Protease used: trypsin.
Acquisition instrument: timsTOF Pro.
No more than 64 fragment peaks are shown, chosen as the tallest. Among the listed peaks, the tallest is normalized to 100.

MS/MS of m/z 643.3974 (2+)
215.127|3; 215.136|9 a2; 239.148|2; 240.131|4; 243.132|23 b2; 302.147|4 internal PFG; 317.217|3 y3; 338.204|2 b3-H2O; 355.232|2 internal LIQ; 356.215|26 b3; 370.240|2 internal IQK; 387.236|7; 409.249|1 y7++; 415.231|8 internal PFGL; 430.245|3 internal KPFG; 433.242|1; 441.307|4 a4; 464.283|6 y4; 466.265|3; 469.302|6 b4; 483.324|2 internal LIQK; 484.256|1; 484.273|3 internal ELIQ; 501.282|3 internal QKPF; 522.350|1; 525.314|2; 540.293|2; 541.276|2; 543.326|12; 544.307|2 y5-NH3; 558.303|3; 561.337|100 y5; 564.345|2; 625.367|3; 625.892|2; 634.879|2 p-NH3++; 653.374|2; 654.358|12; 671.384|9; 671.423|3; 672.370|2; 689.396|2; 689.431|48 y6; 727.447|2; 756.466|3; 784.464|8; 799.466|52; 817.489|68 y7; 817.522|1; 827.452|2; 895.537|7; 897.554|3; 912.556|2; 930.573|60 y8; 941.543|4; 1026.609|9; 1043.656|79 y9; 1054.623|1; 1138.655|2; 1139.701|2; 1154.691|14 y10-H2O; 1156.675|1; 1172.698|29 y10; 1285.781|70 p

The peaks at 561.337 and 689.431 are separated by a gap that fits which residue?
The residue mass of lysine (K) is 128.095, which matches the gap of 128.094.

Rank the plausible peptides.
1. LELIQKPFGLK - 0.99

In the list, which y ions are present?
y3, y4, y5, y6, y7, y8, y9 and y10.